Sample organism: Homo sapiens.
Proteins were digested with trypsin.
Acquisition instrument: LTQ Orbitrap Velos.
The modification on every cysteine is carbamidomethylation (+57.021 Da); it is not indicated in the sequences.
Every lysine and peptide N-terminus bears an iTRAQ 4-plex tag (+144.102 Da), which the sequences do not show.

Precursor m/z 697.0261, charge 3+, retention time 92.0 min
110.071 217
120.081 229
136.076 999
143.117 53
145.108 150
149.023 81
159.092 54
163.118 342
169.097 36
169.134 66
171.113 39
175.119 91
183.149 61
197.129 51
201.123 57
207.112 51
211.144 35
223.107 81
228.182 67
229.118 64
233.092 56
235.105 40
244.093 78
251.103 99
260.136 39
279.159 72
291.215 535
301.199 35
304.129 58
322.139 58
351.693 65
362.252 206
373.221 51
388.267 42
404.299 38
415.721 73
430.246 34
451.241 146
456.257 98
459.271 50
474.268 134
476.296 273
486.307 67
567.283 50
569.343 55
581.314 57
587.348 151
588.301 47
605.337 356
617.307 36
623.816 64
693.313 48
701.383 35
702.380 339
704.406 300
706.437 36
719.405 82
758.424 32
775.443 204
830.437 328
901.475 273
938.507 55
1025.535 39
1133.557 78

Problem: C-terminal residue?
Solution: Lysine [K].

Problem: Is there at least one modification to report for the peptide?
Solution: None to report.

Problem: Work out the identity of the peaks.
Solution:
136.08	Y immonium
291.22	y1
605.34	y4
702.38	b5
830.44	b6
704.41	y5
476.30	y3
901.48	b7
362.25	y2
775.44	y6
587.35	b4
145.11	whole tag
474.27	b3
251.10	int YS
456.26	b3-18
223.11	int YS-28
244.09	int DQ
1133.56	b9-18
229.12	int LD
322.14	int AYS
304.13	int AYS-18
201.12	int LD-28
233.09	int YS-18
938.51	y7
569.34	b4-18
143.12	int AV-28
373.22	b2
459.27	y3-17
260.14	b1
171.11	int AV
1025.54	y8

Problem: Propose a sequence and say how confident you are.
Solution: {"DLTLDQAYSYAVENAK": "99%"}

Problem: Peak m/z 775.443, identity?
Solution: The m/z 775.443 peak is y6, meaning the last 6 residues (AVENAK), charge 1+.

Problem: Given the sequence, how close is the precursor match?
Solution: The error is -2.6 ppm relative to the theoretical m/z of 697.0279.

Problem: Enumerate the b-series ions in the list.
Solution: b1, b2, b3, b4, b5, b6 and b7.